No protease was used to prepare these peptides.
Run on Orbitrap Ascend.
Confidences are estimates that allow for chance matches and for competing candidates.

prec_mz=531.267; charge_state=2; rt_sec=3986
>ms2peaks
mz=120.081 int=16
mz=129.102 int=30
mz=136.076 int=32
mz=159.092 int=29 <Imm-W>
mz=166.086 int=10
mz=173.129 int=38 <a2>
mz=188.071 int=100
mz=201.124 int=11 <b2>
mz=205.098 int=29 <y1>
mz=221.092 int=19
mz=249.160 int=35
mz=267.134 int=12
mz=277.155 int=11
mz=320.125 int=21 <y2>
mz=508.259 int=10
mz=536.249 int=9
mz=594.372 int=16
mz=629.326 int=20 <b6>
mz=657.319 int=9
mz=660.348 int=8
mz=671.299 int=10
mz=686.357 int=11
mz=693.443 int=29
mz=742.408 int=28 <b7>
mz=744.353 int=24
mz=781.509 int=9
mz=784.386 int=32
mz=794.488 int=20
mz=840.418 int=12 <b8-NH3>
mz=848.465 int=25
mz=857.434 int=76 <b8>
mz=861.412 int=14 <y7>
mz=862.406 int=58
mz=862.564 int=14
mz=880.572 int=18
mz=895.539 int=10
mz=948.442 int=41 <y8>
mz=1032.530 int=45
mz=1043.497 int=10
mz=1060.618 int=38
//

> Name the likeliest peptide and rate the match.
LSDKGQLDW - almost certain, 99%

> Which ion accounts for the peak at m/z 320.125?
The peak at m/z 320.125 is assigned to y2, which represents the last 2 residues (DW), charge 1+.

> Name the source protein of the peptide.
F-box only protein 32 (FBXO32, Q969P5), residues 285 to 293.

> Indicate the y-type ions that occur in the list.
y1, y2, y7 and y8.

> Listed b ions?
b2, b6, b7 and b8.